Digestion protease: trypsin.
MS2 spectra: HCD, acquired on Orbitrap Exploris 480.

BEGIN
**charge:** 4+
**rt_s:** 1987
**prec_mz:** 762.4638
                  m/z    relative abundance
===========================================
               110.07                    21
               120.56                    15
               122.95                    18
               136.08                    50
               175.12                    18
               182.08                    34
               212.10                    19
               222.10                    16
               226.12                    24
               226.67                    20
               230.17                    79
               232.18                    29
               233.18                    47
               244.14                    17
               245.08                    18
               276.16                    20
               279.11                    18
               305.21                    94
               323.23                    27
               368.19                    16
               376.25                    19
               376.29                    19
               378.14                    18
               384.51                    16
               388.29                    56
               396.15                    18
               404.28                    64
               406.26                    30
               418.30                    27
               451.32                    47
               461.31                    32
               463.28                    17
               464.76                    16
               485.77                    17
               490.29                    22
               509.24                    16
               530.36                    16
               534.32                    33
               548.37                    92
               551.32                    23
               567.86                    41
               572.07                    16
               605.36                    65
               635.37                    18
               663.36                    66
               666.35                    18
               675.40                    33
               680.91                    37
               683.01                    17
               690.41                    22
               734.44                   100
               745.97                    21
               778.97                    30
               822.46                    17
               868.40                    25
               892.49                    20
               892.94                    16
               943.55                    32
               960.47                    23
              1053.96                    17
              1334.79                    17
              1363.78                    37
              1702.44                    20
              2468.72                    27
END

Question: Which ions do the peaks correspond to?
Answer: 305.21 -> intact tag; 376.25 -> b1; 451.32 -> y1; 463.28 -> b2; 530.36 -> y2-H2O; 534.32 -> b3; 548.37 -> y2; 567.86 -> b6²⁺; 605.36 -> b4; 680.91 -> b8²⁺; 734.44 -> y4; 745.97 -> y8²⁺; 778.97 -> b10²⁺; 943.55 -> int PVQK[TMTpro]GE

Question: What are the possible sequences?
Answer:
1. [TMTpro]-ASAAPK[TMTpro]PEPVPVQK[TMTpro]GEPK[TMTpro] [99%]

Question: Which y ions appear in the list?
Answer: y1, y2, y4 and y8.